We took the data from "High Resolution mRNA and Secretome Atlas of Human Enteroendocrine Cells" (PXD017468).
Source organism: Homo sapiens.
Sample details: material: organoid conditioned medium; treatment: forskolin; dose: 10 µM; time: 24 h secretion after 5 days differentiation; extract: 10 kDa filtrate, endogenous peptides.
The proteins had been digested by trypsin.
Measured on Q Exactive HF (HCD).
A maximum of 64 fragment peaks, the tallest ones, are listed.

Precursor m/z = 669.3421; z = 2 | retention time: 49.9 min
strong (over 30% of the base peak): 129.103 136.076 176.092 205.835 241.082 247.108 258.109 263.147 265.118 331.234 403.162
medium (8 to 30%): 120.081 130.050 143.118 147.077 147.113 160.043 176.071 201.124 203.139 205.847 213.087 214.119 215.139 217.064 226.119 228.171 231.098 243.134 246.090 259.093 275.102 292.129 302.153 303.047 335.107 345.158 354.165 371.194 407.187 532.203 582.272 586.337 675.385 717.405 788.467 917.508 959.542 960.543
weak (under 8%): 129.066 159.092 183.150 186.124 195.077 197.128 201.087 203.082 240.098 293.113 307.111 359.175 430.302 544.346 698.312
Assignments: y2 (203.139) | y3 (331.234) | y4 (430.302) | y5 (544.346) | y6 (675.385) | y7 (788.467) | y8 (917.508) | b2 (293.113) | b2-18 (275.102) | b3-18 (403.162) | b4-18 (532.203) | a2 (265.118) | internal-MNV (345.158) | internal-LMN (359.175) | internal-QEL (371.194) | Y immonium (136.076)
Proposed peptides:
  EYQELMNVKLA, confident, 99%
Modifications: none; Formula: C59H96N14O19S; Mass error: -0.0 ppm; Bonds covered: 8 of 10; Neutral mass: 1336.670 Da; Cleavage: one end was not made by the enzyme